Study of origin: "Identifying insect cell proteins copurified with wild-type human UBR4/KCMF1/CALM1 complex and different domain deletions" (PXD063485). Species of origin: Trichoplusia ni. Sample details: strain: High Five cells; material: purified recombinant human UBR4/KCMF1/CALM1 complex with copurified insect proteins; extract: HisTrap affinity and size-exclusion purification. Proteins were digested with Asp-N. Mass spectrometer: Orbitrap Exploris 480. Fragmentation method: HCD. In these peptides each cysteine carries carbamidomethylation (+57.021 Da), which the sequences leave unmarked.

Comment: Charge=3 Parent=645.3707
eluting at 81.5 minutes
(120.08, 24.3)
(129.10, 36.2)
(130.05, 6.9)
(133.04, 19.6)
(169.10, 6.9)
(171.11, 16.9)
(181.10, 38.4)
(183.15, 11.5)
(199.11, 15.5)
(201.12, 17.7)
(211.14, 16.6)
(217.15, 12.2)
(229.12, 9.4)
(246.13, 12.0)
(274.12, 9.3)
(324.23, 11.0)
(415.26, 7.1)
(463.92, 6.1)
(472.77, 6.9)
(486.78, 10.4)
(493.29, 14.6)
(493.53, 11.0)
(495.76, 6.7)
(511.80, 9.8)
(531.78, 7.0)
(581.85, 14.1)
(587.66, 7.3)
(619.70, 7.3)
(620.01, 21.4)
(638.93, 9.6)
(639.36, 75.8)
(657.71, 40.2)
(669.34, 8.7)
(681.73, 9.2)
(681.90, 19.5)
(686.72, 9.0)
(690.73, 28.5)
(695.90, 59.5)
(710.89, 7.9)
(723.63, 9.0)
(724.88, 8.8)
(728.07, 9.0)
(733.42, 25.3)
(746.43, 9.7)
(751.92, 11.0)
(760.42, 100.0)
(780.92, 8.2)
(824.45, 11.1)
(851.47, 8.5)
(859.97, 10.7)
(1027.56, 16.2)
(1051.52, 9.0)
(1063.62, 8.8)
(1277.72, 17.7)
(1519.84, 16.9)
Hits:
#1 AGKHVPRAVFVDLEPTVV 90%
Mods: none
Formula: C89H144N24O24
Calculated monoisotopic mass: 1933.0785 Da
Precursor error: +6.1 ppm
Explained intensity: 38%
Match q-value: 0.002
Peptide ends: one end was not made by the enzyme
Stretches of unproven order: A1-V5, P6-F10, P15-T16
Fragment annotation: {"120.08": "b3-H2O++", "217.15": "y2", "415.26": "y4", "493.29": "b5", "581.85": "b11++", "639.36": "b12++", "695.90": "b13++", "751.92": "b14-NH3++", "760.42": "b14++", "1063.62": "b10", "1277.72": "b12", "1519.84": "b14"}